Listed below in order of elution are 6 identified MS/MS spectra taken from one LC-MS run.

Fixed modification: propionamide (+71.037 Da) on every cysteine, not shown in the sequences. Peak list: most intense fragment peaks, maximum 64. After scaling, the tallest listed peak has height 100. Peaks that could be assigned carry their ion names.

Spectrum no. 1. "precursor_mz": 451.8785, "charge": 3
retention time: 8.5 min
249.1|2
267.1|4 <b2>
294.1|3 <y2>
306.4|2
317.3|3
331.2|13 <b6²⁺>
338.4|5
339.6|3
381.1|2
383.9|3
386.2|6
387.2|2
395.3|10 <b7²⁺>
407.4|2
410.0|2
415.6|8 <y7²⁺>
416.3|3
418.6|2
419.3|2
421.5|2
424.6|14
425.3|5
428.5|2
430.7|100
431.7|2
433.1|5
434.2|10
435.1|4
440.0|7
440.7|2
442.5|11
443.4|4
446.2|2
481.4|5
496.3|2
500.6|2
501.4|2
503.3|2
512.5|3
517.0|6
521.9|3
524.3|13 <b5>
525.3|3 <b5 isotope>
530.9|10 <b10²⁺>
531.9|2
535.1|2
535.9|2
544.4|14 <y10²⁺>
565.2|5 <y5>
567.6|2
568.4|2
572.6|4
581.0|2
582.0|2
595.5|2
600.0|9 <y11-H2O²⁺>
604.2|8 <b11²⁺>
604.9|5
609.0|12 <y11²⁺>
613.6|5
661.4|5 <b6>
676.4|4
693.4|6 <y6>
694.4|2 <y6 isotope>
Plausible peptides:
* HESGIHQDGVM[+15.9949]K [confident, 99%]
Error: -0.5 ppm

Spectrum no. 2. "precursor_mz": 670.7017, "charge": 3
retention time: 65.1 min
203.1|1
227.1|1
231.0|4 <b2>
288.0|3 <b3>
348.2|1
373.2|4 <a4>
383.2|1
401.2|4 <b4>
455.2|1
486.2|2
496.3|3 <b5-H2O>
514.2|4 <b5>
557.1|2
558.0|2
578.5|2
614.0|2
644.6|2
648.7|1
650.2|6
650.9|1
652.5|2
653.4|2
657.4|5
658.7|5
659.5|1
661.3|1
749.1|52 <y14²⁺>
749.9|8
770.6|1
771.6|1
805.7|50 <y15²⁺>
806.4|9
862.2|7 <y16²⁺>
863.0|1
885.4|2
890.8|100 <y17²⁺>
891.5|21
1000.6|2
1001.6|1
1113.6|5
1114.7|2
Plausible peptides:
* TEGIIPALESSHALAYLPK [probable, 90%]
Error: -0.0 ppm

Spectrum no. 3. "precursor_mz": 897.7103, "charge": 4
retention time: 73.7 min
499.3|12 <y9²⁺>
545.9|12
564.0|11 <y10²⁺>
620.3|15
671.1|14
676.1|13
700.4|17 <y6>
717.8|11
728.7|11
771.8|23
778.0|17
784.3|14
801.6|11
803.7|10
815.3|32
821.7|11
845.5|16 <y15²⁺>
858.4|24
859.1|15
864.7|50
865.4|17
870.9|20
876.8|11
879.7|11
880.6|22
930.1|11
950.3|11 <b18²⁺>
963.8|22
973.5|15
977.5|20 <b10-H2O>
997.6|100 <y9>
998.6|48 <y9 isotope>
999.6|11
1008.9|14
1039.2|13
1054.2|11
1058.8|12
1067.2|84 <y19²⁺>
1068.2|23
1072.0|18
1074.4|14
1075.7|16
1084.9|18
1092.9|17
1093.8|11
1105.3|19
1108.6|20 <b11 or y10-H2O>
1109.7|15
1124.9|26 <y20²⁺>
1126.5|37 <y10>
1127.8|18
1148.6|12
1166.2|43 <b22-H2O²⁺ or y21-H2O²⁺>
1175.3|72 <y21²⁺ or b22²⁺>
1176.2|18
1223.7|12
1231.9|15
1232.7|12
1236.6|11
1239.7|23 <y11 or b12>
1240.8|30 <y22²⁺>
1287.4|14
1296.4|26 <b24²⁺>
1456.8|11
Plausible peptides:
* VVLVNSNPATIMTDPQFADATYIEPVTPEVVEK [probable, 90%]
Error: +0.1 ppm

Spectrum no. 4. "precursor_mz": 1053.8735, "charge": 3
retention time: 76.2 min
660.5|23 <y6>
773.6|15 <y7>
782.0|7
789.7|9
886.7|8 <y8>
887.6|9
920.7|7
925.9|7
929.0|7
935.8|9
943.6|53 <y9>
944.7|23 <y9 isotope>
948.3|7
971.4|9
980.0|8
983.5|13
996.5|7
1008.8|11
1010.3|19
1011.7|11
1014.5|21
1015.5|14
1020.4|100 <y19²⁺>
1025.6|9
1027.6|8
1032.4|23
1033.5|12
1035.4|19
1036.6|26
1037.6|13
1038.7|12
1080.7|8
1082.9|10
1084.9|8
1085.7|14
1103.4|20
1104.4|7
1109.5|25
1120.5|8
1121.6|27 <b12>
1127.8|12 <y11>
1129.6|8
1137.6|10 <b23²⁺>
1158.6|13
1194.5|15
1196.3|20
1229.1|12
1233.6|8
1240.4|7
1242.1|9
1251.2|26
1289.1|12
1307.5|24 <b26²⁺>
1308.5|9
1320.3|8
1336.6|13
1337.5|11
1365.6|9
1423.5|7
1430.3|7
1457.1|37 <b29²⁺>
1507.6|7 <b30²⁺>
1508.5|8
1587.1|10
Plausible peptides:
* LSTSVGDEGGFAPNLQSNEEALGLIIDAITK [probable, 90%]
Error: +0.1 ppm

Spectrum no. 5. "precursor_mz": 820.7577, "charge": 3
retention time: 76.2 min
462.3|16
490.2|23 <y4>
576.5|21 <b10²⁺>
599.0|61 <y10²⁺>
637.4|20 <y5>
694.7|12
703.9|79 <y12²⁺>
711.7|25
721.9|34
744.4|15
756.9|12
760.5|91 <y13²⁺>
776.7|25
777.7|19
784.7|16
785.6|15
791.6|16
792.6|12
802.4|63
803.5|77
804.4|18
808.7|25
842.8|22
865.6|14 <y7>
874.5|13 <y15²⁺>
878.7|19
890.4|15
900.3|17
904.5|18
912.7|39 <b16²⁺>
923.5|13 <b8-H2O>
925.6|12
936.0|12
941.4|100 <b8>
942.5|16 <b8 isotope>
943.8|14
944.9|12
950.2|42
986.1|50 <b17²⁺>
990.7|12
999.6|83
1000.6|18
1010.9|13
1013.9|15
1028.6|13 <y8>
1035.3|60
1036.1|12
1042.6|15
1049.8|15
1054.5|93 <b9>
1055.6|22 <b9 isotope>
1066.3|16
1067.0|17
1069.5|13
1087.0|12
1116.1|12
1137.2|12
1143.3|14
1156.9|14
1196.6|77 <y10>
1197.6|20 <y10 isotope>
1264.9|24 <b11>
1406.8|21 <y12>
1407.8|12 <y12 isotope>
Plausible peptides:
* ELIEDLDILPLPAYDLFPMDK [probable, 90%]
Error: -1.3 ppm

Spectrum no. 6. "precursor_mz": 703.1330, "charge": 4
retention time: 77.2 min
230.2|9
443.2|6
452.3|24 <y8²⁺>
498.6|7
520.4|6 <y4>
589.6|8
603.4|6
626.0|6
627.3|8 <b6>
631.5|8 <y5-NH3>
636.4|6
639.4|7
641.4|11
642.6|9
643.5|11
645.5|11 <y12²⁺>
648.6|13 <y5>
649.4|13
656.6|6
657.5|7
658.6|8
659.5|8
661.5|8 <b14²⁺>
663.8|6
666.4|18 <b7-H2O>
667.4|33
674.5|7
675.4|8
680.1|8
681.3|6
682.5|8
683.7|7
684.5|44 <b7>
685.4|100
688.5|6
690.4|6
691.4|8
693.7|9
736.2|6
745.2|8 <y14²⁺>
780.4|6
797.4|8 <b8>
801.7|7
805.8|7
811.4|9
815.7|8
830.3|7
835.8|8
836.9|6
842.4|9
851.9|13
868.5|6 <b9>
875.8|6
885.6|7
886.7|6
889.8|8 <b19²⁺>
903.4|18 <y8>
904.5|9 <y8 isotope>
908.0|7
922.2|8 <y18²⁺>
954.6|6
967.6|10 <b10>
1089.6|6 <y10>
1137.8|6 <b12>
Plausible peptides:
* DGLVEIGLAVGIIAAQSIGEPGTQLTMR [probable, 90%]
Error: -0.9 ppm

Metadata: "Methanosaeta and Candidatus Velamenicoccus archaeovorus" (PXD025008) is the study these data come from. Conditions of this sample: run type: fraction series; organism: Methanosaeta and Candidatus Velamenicoccus archaeovorus (enrichment culture); material: cells; medium: methanogenic medium with limonene as carbon source; extract: 10 000 S pellet (10kS cells); fraction: gel slice 02. The digest was prepared with trypsin. Instrument = LTQ Orbitrap Velos; fragmentation = CID. Fragments were measured at unit resolution, so match them within 0.5 m/z.